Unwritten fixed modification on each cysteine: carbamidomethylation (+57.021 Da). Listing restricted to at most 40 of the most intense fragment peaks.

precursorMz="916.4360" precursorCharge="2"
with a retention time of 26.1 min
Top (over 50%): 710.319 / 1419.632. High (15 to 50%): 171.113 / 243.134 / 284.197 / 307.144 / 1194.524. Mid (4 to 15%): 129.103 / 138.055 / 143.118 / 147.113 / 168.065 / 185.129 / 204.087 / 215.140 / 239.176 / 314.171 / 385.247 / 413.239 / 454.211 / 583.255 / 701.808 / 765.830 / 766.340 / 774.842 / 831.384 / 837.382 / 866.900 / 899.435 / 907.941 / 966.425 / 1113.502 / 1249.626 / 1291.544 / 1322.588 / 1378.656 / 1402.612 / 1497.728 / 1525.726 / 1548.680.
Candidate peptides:
  VAIEPGAPRENDEFCK, 99%
Backbone bonds with an ion: 10 of 15
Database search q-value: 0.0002
Organism: Homo sapiens
Measured neutral mass: 1830.857 Da
Annotated peaks: [(129.103, "y1-H2O"), (143.118, "a2"), (147.113, "y1"), (171.113, "b2"), (185.129, "internal AI"), (215.140, "internal IE-CO"), (243.134, "internal IE"), (284.197, "b3"), (307.144, "y2"), (314.171, "internal AIE"), (385.247, "a4"), (413.239, "b4"), (454.211, "y3"), (583.255, "y4"), (701.808, "y12-NH3^2"), (710.319, "y12^2"), (765.830, "y13-H2O^2"), (774.842, "y13^2"), (831.384, "y14^2"), (866.900, "y15^2"), (1194.524, "y9"), (1249.626, "b12"), (1322.588, "y11"), (1378.656, "b13"), (1402.612, "y12-NH3"), (1419.632, "y12"), (1497.728, "a14"), (1525.726, "b14"), (1548.680, "y13")]

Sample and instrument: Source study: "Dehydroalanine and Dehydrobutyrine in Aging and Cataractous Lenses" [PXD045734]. The sample material stems from Homo sapiens. Sample conditions: material: lens fiber cells; extract: urea-insoluble fraction. Digest: trypsin. Fragmentation by HCD; spectra measured on Q Exactive.